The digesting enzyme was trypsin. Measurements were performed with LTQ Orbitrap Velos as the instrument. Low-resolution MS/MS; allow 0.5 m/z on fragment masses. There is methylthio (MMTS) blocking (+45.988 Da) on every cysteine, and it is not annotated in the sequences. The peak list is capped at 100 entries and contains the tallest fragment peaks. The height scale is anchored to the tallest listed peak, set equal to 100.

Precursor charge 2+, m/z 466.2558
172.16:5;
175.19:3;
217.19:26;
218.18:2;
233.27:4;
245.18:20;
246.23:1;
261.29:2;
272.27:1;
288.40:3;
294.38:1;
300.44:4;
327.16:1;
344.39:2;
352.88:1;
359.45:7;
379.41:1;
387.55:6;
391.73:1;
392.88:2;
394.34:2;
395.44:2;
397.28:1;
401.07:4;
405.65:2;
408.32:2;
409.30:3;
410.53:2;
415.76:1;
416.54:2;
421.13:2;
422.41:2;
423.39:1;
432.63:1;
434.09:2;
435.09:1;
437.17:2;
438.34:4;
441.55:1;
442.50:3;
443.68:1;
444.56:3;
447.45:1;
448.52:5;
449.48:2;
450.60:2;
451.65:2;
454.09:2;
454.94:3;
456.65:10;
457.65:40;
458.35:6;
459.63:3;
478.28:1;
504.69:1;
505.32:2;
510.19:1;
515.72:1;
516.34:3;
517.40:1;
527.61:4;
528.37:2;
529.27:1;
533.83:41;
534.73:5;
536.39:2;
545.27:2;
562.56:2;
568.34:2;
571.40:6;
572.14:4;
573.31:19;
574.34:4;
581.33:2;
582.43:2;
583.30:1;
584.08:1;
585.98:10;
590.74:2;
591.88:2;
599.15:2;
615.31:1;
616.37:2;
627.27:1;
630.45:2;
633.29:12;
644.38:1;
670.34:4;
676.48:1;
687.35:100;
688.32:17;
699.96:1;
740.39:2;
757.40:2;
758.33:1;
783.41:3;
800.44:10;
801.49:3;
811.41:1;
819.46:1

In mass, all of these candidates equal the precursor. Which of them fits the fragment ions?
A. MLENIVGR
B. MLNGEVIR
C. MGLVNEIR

Choice B (MLNGEVIR). The number of matched b and y ions is 9 for A, 15 for B and 8 for C.

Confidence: high, 99%
Fragment assignments: 175.19 (y1); 217.19 (a2); 245.18 (b2); 457.65 (precursor-18^2); 516.34 (y4); 517.40 (y4 M+1); 573.31 (y5); 574.34 (y5 M+1); 616.37 (a6); 670.34 (y6-17); 687.35 (y6); 688.32 (y6 M+1); 740.39 (b7-17); 757.40 (b7); 758.33 (b7 M+1); 783.41 (y7-17); 800.44 (y7); 801.49 (y7 M+1)